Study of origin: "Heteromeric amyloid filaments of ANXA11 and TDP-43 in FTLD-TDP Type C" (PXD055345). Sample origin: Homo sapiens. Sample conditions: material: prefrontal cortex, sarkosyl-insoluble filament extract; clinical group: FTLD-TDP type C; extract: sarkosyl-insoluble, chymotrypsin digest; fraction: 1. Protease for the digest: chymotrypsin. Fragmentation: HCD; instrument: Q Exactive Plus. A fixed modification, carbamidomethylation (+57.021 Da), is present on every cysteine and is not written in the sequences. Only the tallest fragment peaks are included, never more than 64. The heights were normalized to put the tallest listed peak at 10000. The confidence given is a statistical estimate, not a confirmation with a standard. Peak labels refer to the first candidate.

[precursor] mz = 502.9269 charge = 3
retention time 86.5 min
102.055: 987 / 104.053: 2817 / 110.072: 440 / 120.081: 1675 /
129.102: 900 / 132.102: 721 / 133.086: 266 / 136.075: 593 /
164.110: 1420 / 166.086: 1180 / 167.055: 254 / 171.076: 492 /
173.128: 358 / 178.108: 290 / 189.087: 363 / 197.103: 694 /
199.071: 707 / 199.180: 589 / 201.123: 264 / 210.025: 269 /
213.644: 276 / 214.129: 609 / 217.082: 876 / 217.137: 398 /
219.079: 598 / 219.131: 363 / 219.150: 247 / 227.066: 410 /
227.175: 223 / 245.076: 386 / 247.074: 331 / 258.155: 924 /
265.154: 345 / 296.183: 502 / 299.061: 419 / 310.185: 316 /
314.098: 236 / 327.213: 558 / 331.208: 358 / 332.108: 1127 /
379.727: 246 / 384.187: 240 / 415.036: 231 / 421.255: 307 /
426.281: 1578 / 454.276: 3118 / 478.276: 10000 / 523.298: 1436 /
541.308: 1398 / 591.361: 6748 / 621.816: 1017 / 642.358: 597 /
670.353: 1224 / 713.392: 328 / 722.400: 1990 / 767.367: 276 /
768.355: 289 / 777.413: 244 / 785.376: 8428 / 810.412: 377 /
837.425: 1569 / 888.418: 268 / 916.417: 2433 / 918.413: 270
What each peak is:
E immonium: 102.055
M immonium: 104.053
F immonium: 120.081
y1: 166.086
b3^2: 178.108
int(SE-CO): 189.087
int(SE-H2O): 199.071
int(GR): 214.129
int(SE): 217.082
int(DM-CO): 219.079
b4-NH3^2: 219.131
int(ED-H2O): 227.066
int(ED): 245.076
int(DM): 247.074
b2: 258.155
y2: 265.154
y5^2: 296.183
int(SED-H2O): 314.098
a3: 327.213
int(SED): 332.108
b7-H2O^2: 384.187
y3: 421.255
a4: 426.281
b4: 454.276
y4: 478.276
b5-H2O: 523.298
b5: 541.308
y5: 591.361
b11^2: 621.816
a6: 642.358
b6: 670.353
y6: 722.400
b7-H2O: 767.367
b7-NH3: 768.355
b7: 785.376
y7: 837.425
a8: 888.418
b8: 916.417
Putative IDs:
* RTPVSEDMLGRVF: 99%
Mods: none
Theoretical neutral mass: 1505.7660 Da
Precursor error: -4.8 ppm
Explained intensity: 84%
Backbone bonds with an ion: 11 of 12
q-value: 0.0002
Precursor neutral mass: 1505.759 Da
Stretches of unproven order: R1-T2